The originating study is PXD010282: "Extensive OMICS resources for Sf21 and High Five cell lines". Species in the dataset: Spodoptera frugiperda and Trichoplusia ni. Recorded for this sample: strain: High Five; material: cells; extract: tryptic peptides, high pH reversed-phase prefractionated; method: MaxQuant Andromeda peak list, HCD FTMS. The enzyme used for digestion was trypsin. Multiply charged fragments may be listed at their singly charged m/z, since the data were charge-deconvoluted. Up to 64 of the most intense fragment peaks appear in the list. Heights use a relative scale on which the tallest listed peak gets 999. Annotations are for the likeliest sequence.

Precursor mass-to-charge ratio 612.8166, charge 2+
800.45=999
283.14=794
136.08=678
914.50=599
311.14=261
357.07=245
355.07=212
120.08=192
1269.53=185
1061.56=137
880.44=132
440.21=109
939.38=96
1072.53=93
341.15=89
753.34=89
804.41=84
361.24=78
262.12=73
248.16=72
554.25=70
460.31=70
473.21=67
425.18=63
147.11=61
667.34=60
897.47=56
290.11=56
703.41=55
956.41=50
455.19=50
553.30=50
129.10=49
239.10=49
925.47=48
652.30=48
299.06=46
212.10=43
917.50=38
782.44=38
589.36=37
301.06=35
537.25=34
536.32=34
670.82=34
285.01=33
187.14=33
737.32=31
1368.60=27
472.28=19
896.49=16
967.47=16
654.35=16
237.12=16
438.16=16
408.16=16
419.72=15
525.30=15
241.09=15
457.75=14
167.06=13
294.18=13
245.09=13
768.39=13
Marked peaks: [(147.11, "y1"), (248.16, "y2"), (361.24, "y3"), (460.31, "y4"), (589.36, "y5"), (703.41, "y6"), (800.45, "y7"), (914.50, "y8"), (457.75, "y8 2+"), (1061.56, "y9"), (311.14, "b2"), (425.18, "b3"), (129.10, "y1-H2O"), (782.44, "y7-H2O"), (896.49, "y8-H2O"), (897.47, "y8-NH3"), (408.16, "b3-NH3"), (283.14, "a2"), (212.10, "int. NP"), (262.12, "int. FN"), (341.15, "int. PNE"), (440.21, "int. PNEV"), (455.19, "int. NPNE"), (473.21, "int. FNPN"), (553.30, "int. PNEVL"), (120.08, "imm. F"), (136.08, "imm. Y")]
Top candidate: YFNPNEVLTK
ID confidence: 99%
Elemental formula: C57H85N13O17
Theoretical neutral mass: 1223.6186 Da
Bond coverage: 9 of 9
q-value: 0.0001
Species: Trichoplusia ni
Precursor neutral mass: 1223.619 Da